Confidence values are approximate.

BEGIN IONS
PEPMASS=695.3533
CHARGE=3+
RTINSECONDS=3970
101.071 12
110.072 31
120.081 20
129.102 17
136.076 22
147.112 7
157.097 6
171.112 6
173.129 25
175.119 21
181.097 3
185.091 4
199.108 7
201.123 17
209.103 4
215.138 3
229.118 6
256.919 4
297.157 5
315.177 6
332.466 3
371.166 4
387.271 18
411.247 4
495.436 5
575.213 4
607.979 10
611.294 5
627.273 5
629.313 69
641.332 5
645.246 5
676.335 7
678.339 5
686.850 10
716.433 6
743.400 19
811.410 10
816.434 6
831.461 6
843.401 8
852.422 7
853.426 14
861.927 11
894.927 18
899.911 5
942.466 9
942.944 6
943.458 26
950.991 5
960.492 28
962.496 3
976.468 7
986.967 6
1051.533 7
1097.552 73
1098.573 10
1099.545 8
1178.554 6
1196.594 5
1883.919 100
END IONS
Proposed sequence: ISPTM[Oxidation]NDLVHEDTLDLVR
Confidence: fairly high
Modifications: oxidation on M5; Molecular formula: C88H146N24O32S; Precursor error: +6.0 ppm; Bond coverage: 8 of 17; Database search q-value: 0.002; Order taken from the database: I1-S2, P3-T4, M5-V9, T13-D15, L16-V17
Marked peaks: y16 = 1883.919; y9 = 1097.552; immonium H = 110.072; y8 = 960.492; y8-NH3 = 943.458; a2 = 173.129; y1 = 175.119; y3 = 387.271; b2 = 201.123; y14-CH4SO 2+ = 811.410; y16 2+ = 942.466; y14 2+ = 843.401; int PT = 199.108; int PT-CO = 171.112; y7 = 831.461; int DL = 229.118; int SP-CO = 157.097; y6 = 716.433; int PTM[Oxidation]ND = 575.213; int SP = 185.091; int PT-H2O = 181.097; int TL = 215.138

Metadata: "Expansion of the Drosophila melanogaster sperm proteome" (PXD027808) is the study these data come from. Source organism: Drosophila melanogaster. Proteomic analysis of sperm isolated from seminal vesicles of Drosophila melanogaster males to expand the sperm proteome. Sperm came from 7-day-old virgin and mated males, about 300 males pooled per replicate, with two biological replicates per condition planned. Sample conditions: strain: w1118; material: sperm from seminal vesicles; time: 7 days old; medium: cornmeal medium. The protease used was trypsin. The spectra were recorded on Q Exactive.